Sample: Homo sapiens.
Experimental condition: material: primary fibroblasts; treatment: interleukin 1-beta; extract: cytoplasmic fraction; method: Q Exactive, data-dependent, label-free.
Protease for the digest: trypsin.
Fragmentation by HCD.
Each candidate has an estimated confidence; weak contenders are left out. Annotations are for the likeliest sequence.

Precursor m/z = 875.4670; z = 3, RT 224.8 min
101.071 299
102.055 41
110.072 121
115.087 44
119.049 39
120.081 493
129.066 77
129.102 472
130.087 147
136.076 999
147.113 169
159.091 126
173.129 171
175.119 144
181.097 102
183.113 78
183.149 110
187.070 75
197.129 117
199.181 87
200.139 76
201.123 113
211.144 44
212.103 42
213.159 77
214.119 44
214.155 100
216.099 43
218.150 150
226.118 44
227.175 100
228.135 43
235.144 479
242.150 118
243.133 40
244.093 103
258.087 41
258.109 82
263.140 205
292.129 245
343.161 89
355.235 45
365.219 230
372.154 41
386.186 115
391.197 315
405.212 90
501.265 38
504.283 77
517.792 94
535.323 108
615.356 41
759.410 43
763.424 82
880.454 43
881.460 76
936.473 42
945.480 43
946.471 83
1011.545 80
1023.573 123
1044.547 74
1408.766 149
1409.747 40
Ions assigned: y1 +K = 147.113, y2 +A = 218.150, y3 +F = 365.219, y3^2 = 183.113, y5 +AV = 535.323, y12 = 1408.766, b2 +VY = 263.140, b3 +Q = 391.197, b4 +L = 504.283, y1-H2O = 129.102, y1-NH3 = 130.087, y2-H2O = 200.139, y2-NH3 = 201.123, y16-NH3^2 = 946.471, a2 = 235.144, internal DA = 187.070, internal LL-CO = 199.181, internal LV = 213.159, internal VN = 214.119, internal QL-CO = 214.155, internal NE-CO = 216.099, internal LL = 227.175, internal QL = 242.150, internal NE = 244.093, internal EQ = 258.109, internal YQ = 292.129, internal VNE = 343.161, internal QLL = 355.235, internal NEQ = 372.154, internal PC[Carbamidomethyl]K = 386.186, internal YQL = 405.212, imm Q = 101.071, imm E = 102.055, imm F = 120.081, imm Y = 136.076
Assignment: VYQLLVNEQEPC[Carbamidomethyl]KFLLDAVFAK
Confidence: 90%
Mods: carbamidomethylation on C12 | Cleavages seen: 8 of 21 | Organism: Homo sapiens | Measured neutral mass: 2623.379 Da